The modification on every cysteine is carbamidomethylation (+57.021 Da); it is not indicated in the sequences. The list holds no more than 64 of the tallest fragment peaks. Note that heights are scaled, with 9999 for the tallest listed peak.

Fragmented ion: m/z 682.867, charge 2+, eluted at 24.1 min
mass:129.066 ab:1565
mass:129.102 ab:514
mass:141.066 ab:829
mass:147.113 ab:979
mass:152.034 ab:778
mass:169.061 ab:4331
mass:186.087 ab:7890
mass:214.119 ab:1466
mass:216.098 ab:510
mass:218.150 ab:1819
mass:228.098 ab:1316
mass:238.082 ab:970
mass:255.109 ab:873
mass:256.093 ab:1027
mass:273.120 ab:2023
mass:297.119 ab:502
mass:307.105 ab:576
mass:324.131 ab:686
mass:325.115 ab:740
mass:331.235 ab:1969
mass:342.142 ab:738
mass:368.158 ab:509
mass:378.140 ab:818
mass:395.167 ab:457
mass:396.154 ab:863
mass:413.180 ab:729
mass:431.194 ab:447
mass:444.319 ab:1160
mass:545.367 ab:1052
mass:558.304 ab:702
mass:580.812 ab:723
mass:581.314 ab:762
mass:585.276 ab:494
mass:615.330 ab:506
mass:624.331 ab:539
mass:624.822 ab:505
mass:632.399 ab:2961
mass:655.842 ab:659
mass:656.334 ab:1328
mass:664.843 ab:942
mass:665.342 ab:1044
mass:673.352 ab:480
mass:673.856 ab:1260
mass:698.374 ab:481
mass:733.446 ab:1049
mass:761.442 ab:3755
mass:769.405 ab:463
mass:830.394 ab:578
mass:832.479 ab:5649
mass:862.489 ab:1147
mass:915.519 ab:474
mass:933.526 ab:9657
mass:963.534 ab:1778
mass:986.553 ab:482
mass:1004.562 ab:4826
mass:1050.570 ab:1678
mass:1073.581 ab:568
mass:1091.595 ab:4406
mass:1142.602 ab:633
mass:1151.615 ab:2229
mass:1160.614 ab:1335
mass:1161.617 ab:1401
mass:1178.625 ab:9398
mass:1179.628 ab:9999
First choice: VNTSTESTTLLAK, high
Modifications: none | Elemental formula: C57H101N15O23 | Theoretical neutral mass: 1363.7195 Da | Explained intensity: 17% | Bonds covered: 10 of 12 | Protein match: Lipoprotein (FEAC_28390, A0A0D8FR37) | Position in protein: 35-47 | Precursor neutral mass: 1363.719 Da | Residues whose order the peaks leave open: V1-N2, S7-T8
Interpreted peaks:
m/z 129.102: y1-H2O
m/z 147.113: y1
m/z 214.119: b2
m/z 218.150: y2
m/z 331.235: y3
m/z 444.319: y4
m/z 545.367: y5
m/z 624.331: y12-H2O²⁺
m/z 624.822: y12-NH3²⁺
m/z 673.856: parent-H2O²⁺
m/z 733.446: y7
m/z 862.489: y8
m/z 963.534: y9
m/z 1050.570: y10
m/z 1151.615: y11

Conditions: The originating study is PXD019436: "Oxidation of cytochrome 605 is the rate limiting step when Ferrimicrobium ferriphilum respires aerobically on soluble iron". The material is from Ferrimicrobium acidiphilum DSM 19497. Protease used: trypsin. Precursors were fragmented using HCD; instrument: Orbitrap Fusion.